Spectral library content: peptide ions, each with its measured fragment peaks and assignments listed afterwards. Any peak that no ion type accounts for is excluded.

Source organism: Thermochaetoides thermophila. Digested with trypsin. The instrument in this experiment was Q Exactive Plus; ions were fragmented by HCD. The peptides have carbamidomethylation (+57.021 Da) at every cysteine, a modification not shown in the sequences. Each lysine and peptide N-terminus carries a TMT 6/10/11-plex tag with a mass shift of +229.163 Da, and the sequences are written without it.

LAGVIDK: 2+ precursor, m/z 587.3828
[
230.170 [100] <intact tag>;
376.274 [88] <y1+>;
831.513 [68] <y6+>;
798.490 [68] <b6+>;
343.253 [48] <b1+>;
760.475 [44] <y5+>;
570.380 [39] <b4+>;
414.291 [32] <b2+>;
604.385 [31] <y3+>;
491.301 [26] <y2+>;
315.258 [25] <a1+>;
471.312 [21] <b3+>;
683.464 [17] <b5+>;
703.456 [13] <y4+>;
542.386 [11] <a4+>;
578.377 [7] <precursor-H2O++>
]
Confidence in the match: firm

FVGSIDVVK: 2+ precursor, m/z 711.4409
[
230.170 [100] <intact tag>;
376.275 [98] <y1+>;
848.470 [63] <b6+>;
377.238 [50] <b1+>;
574.411 [44] <y3+>;
946.575 [37] <y7+>;
476.307 [30] <b2+>;
475.343 [27] <y2+>;
1045.646 [23] <y8+>;
689.439 [19] <y4+>;
620.359 [18] <b4+>;
349.243 [18] <a1+>;
533.327 [11] <b3+>;
733.444 [10] <b5+>;
802.522 [8] <y5+>;
889.559 [7] <y6+>;
120.081 [7] <immonium F>
]
Confidence in the match: firm